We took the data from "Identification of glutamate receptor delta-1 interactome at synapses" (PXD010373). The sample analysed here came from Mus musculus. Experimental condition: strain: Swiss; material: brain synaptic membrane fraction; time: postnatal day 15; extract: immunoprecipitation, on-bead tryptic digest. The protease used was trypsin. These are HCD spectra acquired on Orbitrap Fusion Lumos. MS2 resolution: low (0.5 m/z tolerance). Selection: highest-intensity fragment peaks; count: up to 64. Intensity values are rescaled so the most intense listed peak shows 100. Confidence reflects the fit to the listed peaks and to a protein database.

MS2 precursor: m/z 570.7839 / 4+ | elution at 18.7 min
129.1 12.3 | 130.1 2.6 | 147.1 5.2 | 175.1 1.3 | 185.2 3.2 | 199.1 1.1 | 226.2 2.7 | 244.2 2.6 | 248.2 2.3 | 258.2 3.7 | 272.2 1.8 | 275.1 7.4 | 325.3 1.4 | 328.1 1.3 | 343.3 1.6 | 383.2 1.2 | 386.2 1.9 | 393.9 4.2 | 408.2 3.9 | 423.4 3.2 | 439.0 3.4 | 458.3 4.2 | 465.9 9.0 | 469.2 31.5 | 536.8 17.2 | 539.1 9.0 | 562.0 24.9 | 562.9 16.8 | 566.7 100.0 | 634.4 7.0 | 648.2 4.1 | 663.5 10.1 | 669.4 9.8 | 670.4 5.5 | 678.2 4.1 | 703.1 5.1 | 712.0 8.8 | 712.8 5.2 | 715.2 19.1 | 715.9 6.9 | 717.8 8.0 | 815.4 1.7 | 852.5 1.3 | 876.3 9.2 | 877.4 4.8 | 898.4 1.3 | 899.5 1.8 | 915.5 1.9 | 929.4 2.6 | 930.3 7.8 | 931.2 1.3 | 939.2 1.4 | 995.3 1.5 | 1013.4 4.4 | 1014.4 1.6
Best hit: HHEDEIDHHSKEIERLQK
Conf.: almost certain, 99%
Alternative assignments: none in contention
Modifications: none
Theoretical neutral mass: 2279.1043 Da
Precursor error: +1.0 ppm
Explained intensity: 38%
Bond coverage: 8 of 17
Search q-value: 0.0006
Protein's organism: Mus musculus
Observed mass: 2279.106 Da
Residues whose order the peaks leave open: H2-E5, I6-D7, H9-K11, E14-Q17
Peak assignments:
129.1 12.3 = y1-H2O | 130.1 2.6 = ? | 147.1 5.2 = y1 | 175.1 1.3 = ? | 185.2 3.2 = ? | 199.1 1.1 = ? | 226.2 2.7 = ? | 244.2 2.6 = ? | 248.2 2.3 = ? | 258.2 3.7 = ? | 272.2 1.8 = ? | 275.1 7.4 = ? | 325.3 1.4 = ? | 328.1 1.3 = ? | 343.3 1.6 = ? | 383.2 1.2 = ? | 386.2 1.9 = ? | 393.9 4.2 = y6^2+ | 408.2 3.9 = ? | 423.4 3.2 = ? | 439.0 3.4 = ? | 458.3 4.2 = y7^2+ | 465.9 9.0 = ? | 469.2 31.5 = y11^3+ | 536.8 17.2 = b13^3+ | 539.1 9.0 = y13-H2O^3+ | 562.0 24.9 = ? | 562.9 16.8 = ? | 566.7 100.0 = ? | 634.4 7.0 = y10^2+ | 648.2 4.1 = b5 | 663.5 10.1 = ? | 669.4 9.8 = y16^3+ or b16^3+ | 670.4 5.5 = ? | 678.2 4.1 = ? | 703.1 5.1 = y11^2+ | 712.0 8.8 = b17^3+ | 712.8 5.2 = ? | 715.2 19.1 = y17^3+ | 715.9 6.9 = ? | 717.8 8.0 = ? | 815.4 1.7 = ? | 852.5 1.3 = ? | 876.3 9.2 = b7 | 877.4 4.8 = b7 M+1 | 898.4 1.3 = ? | 899.5 1.8 = ? | 915.5 1.9 = y7 | 929.4 2.6 = ? | 930.3 7.8 = ? | 931.2 1.3 = ? | 939.2 1.4 = ? | 995.3 1.5 = ? | 1013.4 4.4 = b8 | 1014.4 1.6 = b8 M+1